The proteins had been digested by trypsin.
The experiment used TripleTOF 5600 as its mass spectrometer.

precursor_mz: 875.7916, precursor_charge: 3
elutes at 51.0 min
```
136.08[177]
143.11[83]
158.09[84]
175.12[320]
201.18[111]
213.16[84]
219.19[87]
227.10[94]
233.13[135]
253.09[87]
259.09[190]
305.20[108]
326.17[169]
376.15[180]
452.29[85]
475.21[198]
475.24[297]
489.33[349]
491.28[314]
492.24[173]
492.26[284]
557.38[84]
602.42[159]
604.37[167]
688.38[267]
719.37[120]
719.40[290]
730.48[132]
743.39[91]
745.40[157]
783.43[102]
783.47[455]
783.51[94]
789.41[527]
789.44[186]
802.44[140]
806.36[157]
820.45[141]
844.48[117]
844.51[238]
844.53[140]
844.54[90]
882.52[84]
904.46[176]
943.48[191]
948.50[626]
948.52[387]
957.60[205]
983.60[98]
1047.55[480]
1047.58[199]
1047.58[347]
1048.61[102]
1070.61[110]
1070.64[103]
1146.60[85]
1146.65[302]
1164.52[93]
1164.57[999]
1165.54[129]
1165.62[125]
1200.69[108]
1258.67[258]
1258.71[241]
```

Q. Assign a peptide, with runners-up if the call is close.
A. [iTRAQ8plex]-WLDTQVVLAMPYDTPVPGYR
Probability correct: 0.99
Lower-ranked matches: none in contention

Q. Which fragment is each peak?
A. 175.12: y1; 492.26: y4; 688.38: y6; 904.46: y8; 1164.57: y10; 604.37: b2; 719.40: b3; 820.45: b4; 948.50: b5; 1047.58: b6; 1146.65: b7; 158.09: y1-NH3; 475.24: y4-NH3; 802.44: b4-H2O; 376.15: internal PYD; 136.08: immonium Y

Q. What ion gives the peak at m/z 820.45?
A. Ion b4 is the peak at m/z 820.45: the first 4 residues (WLDT), charge 1+.

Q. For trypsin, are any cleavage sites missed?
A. There are none.

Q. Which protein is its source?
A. Alpha-1,4 glucan phosphorylase (PYGL, A0ABI7VWS2), residues 246 to 265.

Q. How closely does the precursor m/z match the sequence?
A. The calculated m/z equals 875.7945; accordingly, the error equals -3.3 ppm.